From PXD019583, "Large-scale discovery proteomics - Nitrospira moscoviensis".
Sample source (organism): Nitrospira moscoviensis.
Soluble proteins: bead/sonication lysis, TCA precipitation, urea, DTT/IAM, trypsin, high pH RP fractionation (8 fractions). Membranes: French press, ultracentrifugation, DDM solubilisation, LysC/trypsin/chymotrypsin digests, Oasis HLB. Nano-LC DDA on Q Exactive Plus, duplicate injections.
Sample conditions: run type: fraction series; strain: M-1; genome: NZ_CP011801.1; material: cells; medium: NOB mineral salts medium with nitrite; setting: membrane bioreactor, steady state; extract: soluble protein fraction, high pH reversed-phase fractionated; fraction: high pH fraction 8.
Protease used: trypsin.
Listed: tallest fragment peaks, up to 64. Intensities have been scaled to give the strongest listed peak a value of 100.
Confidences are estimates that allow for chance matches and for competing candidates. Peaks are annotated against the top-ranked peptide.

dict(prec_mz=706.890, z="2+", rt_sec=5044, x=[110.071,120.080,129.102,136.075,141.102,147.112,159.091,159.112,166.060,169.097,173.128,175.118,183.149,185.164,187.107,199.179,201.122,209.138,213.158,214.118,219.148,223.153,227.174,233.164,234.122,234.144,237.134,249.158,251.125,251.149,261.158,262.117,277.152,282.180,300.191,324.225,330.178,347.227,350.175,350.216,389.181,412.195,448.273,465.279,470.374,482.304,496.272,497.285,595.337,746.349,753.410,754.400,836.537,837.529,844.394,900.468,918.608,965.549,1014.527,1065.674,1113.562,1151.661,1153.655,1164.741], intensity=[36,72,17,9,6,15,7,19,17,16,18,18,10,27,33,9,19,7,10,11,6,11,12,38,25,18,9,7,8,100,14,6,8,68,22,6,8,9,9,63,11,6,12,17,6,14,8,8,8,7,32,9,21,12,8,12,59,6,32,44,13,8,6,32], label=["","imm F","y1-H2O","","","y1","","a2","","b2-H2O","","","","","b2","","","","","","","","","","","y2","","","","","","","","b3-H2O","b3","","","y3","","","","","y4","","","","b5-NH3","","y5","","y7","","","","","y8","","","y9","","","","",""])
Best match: VSLVNFGTFTISK - very strong, 99%
PTMs: none; Molecular formula: C66H105N15O19; Calculated monoisotopic mass: 1411.7711 Da; Protein match: HU, DNA-binding transcriptional regulator, beta subunit (hupB, A0A0K2G735); Location: 42-54; Protein's organism: Nitrospira moscoviensis; Order not fixed by the main ion series: V1-S2, G7-T8